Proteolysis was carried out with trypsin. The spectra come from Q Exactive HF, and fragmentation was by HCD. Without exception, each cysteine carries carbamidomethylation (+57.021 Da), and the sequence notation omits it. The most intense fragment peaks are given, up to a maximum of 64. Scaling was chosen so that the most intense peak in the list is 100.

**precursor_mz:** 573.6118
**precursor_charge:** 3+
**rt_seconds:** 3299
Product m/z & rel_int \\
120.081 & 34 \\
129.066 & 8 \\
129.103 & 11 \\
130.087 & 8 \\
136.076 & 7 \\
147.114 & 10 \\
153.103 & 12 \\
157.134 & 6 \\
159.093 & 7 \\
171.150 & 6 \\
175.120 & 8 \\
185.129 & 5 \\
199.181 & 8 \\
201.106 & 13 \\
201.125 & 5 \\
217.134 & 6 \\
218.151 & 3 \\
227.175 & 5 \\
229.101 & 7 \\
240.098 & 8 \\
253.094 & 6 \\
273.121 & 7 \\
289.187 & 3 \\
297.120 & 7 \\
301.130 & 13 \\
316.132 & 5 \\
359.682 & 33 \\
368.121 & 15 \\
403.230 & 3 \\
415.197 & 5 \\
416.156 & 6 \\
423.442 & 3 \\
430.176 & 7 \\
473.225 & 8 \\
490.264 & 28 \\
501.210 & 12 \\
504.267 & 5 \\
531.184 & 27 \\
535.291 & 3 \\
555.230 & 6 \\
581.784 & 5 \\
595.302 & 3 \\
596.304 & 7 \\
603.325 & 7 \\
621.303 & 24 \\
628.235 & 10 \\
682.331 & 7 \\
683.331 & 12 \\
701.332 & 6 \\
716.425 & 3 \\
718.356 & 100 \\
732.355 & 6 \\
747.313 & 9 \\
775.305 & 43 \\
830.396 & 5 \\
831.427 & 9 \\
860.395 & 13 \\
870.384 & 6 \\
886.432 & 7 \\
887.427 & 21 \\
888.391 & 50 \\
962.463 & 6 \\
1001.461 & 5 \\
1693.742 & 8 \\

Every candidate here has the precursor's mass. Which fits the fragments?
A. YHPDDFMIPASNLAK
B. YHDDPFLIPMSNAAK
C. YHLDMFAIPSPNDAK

B, i.e. YHDDPFLIPMSNAAK.

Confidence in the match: confident, 99%
Fragment assignments: 120.081 = immonium F, 129.103 = y1-H2O, 130.087 = y1-NH3, 136.076 = immonium Y, 147.114 = y1, 199.181 = internal LI-CO, 201.106 = internal PM-CO, 201.125 = y2-NH3, 218.151 = y2, 227.175 = internal LI, 229.101 = internal PM, 253.094 = internal HD, 273.121 = internal SNA, 289.187 = y3, 301.130 = b2, 316.132 = internal PMS, 359.682 = y7^2, 368.121 = internal HDD, 403.230 = y4, 416.156 = b3, 430.176 = internal PMSN, 490.264 = y5, 501.210 = internal PMSNA, 531.184 = b4, 621.303 = y6, 628.235 = b5, 701.332 = y7-NH3, 718.356 = y7, 747.313 = a6, 775.305 = b6, 860.395 = a7, 870.384 = b7-H2O, 888.391 = b7